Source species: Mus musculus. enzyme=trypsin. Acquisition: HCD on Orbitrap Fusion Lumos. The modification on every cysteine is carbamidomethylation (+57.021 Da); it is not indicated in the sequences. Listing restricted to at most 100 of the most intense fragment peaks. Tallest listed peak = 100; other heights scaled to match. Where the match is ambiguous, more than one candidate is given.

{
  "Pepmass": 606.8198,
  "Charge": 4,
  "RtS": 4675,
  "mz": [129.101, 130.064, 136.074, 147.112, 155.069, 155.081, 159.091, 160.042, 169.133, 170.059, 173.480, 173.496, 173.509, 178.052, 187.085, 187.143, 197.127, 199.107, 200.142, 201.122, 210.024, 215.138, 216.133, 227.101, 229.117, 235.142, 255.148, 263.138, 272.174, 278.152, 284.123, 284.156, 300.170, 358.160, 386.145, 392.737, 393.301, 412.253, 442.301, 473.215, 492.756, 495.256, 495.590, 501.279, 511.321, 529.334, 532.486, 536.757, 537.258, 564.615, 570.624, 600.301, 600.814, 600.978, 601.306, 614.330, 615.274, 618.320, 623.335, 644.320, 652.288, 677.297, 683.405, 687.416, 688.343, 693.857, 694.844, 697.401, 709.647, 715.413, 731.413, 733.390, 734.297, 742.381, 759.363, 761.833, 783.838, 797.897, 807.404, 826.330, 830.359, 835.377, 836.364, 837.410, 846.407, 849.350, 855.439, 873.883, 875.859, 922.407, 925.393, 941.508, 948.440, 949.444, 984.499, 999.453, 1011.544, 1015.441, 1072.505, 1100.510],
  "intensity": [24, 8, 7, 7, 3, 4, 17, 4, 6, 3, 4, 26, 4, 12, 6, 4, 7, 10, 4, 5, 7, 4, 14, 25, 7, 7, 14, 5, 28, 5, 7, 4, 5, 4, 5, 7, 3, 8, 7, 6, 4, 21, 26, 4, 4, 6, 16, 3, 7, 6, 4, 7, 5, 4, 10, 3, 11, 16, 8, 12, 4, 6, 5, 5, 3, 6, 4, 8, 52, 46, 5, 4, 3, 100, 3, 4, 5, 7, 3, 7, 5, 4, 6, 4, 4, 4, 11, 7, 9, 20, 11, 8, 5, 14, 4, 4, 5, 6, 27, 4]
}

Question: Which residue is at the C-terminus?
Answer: Y, that is, tyrosine.

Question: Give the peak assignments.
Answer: 473.215 (y4) | 601.306 (y5 +K) | 688.343 (y6 +S) | 846.407 (y8 +SA) | 1072.505 (y10 +PE) | 536.757 (y10^2+) | 644.320 (y12^2+ +SK) | 693.857 (y13^2+ +V) | 742.381 (y14^2+ +P) | 495.256 (y14^3+) | 855.439 (y16^2+ +PE) | 570.624 (y16^3+) | 442.301 (b4) | 529.334 (b5 +S) | 715.413 (b6 +W) | 941.508 (b8 +PE) | 797.897 (y15-H2O^2+) | 511.321 (b5-H2O) | 697.401 (b6-H2O) | 687.416 (a6) | 412.253 (internal PVSK) | 600.301 (internal PESASK) | 136.074 (imm(Y)) | 159.091 (imm(W)) | 495.590 (y14^3+ M+1)

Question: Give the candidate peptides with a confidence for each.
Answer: KTLVSWPEPVSKPESASKPHGY, 0.99

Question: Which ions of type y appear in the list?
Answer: y4, y5, y6, y8, y10, y12, y13, y14 and y16.

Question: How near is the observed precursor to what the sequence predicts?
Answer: Calculated m/z: 606.8194; error: +0.7 ppm.

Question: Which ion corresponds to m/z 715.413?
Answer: Assignment for m/z 715.413: b6, i.e. the first 6 residues (KTLVSW), charge 1+.

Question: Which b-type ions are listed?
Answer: b4, b5, b6 and b8.